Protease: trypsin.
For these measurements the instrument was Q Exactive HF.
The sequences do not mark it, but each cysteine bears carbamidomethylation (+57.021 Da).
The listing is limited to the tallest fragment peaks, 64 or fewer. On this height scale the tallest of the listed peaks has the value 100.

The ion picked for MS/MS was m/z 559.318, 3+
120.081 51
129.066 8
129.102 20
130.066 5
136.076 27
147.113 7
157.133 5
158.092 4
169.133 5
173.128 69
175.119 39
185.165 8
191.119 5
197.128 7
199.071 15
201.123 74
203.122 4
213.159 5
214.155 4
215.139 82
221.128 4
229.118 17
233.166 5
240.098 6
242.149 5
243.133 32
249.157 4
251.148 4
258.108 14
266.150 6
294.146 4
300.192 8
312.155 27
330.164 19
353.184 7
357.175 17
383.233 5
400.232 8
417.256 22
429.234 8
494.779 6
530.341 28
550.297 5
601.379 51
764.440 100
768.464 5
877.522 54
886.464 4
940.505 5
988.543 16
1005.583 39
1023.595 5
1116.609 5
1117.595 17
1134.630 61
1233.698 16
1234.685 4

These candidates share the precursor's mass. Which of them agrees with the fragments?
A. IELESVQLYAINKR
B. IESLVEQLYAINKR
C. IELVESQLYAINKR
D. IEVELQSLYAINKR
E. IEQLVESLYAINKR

Candidate B. The counts of b and y ions that match are 8 for A, 11 for B, 8 for C, 7 for D and 7 for E.

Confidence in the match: 99%
Annotation: 764.440 -> y6, 215.139 -> a2, 201.123 -> int(SL), 173.128 -> int(SL-28), 1134.630 -> y9, 877.522 -> y7, 601.379 -> y5, 175.119 -> y1, 1005.583 -> y8, 243.133 -> b2, 530.341 -> y4, 136.076 -> imm Y, 312.155 -> b3-18, 417.256 -> y3, 330.164 -> b3, 229.118 -> int(VE), 357.175 -> int(VEQ), 1117.595 -> y9-17, 1233.698 -> y10, 988.543 -> y8-17, 258.108 -> int(EQ), 300.192 -> int(SLV), 429.234 -> int(ESLV), 185.165 -> int(LV-28), 400.232 -> y3-17, 240.098 -> int(EQ-18), 494.779 -> y8-17^2, 213.159 -> int(LV), 242.149 -> int(QL), 1116.609 -> y9-18, 214.155 -> int(QL-28), 158.092 -> y1-17